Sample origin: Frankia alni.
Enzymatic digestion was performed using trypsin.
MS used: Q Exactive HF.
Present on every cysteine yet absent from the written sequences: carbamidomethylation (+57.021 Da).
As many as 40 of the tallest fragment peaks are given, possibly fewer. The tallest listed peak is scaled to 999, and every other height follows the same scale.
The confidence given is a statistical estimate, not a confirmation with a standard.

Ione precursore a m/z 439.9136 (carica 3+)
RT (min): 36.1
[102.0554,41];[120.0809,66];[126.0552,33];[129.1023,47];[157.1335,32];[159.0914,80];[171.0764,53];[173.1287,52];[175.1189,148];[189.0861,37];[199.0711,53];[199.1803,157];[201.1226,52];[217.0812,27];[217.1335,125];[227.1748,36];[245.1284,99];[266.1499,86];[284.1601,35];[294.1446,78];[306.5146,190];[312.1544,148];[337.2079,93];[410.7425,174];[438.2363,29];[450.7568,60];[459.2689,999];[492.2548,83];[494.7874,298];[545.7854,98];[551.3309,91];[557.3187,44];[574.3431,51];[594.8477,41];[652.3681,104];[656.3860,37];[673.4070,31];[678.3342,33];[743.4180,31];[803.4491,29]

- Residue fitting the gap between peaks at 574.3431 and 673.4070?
  The match is valine (V): gap 99.0639, residue mass 99.0684.

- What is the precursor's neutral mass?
  1316.719 Da, where the mass equals 3 times (m/z − 1.00728).

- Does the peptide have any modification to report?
  No, none.

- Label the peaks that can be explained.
  175.1189 [y1] | 574.3431 [y5] | 673.4070 [y6] | 337.2079 [y6^2] | 410.7425 [y7^2] | 459.2689 [y8^2] | 494.7874 [y9^2] | 551.3309 [y10^2] | 594.8477 [y11^2] | 217.0812 [b2] | 557.3187 [y5-NH3] | 656.3860 [y6-NH3] | 803.4491 [y7-NH3] | 450.7568 [y8-NH3^2] | 199.0711 [b2-H2O] | 312.1544 [b3-H2O] | 102.0554 [a1] | 189.0861 [a2] | 173.1287 [int SL-CO] | 201.1226 [int SL] | 217.1335 [int PF-CO] | 245.1284 [int PF] | 120.0809 [imm(F)]

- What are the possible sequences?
  ESLAPFVTAARR (0.99)

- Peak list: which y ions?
  y1, y5, y6, y7, y8, y9, y10 and y11.

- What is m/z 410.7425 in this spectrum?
  The peak at m/z 410.7425 is assigned to y7^2, which represents the last 7 residues (FVTAARR), charge 2+.

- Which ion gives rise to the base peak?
  The peak at m/z 459.2689 comes from y8^2, that is, the last 8 residues (PFVTAARR), charge 2+.

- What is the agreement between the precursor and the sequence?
  Theoretical m/z 439.9140; mass error -0.8 ppm.